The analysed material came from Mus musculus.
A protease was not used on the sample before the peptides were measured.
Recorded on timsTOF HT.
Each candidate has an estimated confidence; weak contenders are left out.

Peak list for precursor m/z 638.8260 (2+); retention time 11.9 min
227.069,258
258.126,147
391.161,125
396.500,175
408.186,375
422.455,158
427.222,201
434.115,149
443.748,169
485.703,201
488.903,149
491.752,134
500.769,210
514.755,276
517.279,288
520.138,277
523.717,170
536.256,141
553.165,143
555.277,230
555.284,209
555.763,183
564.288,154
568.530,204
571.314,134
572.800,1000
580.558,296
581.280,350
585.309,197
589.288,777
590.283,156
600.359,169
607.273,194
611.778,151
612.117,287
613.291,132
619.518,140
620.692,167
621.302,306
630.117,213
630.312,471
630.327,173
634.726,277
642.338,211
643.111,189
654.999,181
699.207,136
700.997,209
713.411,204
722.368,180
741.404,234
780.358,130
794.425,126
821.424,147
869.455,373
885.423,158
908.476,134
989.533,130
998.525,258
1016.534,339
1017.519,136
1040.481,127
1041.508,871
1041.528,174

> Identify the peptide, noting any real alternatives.
* VHGYKGVQFQN (prob. 0.99)

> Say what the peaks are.
- 391.161: y3-NH3
- 408.186: y3
- 536.256: y4
- 564.288: b10-NH3++
- 572.800: b10++
- 585.309: b5
- 589.288: y10++
- 630.312: parent-NH3++
- 642.338: b6
- 713.411: a7
- 741.404: b7
- 869.455: b8
- 998.525: b9-H2O
- 1016.534: b9